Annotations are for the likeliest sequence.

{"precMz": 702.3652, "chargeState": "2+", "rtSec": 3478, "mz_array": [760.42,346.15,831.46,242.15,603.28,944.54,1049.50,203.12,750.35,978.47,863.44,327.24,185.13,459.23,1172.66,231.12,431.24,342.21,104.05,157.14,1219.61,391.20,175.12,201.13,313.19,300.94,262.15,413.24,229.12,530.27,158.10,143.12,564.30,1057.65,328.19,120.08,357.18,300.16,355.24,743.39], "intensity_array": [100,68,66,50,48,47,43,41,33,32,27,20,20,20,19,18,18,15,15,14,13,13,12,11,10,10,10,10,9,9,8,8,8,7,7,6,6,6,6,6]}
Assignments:
mz,ion
175.12,y1 +R
262.15,y2 +S
391.20,y3 +E
603.28,y5 +PD
750.35,y6 +F
863.44,y7 +L
978.47,y8 +D
1049.50,y9 +A
1219.61,y11 +GL
185.13,b2 +LA
242.15,b3 +G
355.24,b4 +L
157.14,a2
327.24,a4
300.16,LAD internal
313.19,AGLA internal
357.18,GLAD internal
413.24,LADL internal
120.08,imm(F)
Putative IDs:
  LAGLADLFPDESR - strong, 90%
Elemental formula: C62H98N16O21
Monoisotopic mass: 1402.7092 Da
Precursor mass error: +4.7 ppm
Share of listed intensity explained: 43%
Bond coverage: 10 of 12
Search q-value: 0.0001
Precursor neutral mass: 1402.716 Da
Another precursor seems to contribute: MVDILAPVGFGQR (2+), giving b2 231.12, b3 346.15, b4 459.23, y5 564.30, y7 760.42, y8 831.46, y9 944.54, y11 1172.66

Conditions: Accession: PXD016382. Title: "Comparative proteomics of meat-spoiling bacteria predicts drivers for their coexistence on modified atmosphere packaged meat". Conditions of this sample: material: bacterial cells; medium: meat simulation medium; time: exponential growth phase. The proteins were cleaved with trypsin. Data were collected with HCD fragmentation on Q Exactive HF-X.